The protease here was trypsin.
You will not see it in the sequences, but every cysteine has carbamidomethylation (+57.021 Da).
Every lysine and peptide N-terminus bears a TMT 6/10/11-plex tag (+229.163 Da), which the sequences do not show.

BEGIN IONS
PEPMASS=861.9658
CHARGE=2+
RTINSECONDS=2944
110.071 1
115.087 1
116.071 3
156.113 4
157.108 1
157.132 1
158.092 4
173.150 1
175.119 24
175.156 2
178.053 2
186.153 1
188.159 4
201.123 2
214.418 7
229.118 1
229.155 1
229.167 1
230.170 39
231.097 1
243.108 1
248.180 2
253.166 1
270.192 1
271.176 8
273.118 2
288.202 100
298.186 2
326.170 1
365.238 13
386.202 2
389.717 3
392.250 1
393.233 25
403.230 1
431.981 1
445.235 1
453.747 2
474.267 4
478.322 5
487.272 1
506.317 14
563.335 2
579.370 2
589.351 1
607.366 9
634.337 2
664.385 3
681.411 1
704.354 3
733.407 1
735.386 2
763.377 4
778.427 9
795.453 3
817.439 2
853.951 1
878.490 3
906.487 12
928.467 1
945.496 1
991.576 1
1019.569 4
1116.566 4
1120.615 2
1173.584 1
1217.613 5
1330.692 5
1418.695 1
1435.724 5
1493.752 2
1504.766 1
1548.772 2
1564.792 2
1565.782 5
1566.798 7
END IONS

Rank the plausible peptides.
* YLTGNQLTEADIR | very strong

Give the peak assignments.
mz,ion
157.108,y1-H2O+
158.092,y1-NH3+
175.119,y1+
201.123,DI-CO internal
229.118,DI internal
230.170,intact tag
231.097,TE internal
243.108,NQ internal
270.192,y2-H2O+
271.176,y2-NH3+
273.118,TGN internal
288.202,y2+
365.238,a1+
386.202,y3-NH3+
393.233,b1+
403.230,y3+
474.267,y4+
478.322,a2+
506.317,b2+
579.370,a3+
589.351,b3-H2O+
607.366,b3+
664.385,b4+
704.354,y6+
778.427,b5+
817.439,y7+
878.490,a6+
906.487,b6+
928.467,y8-NH3+
945.496,y8+
991.576,a7+
1019.569,b7+
1116.566,y10+
1120.615,b8+
1217.613,y11+
1330.692,y12+
1418.695,b11-NH3+
1435.724,b11+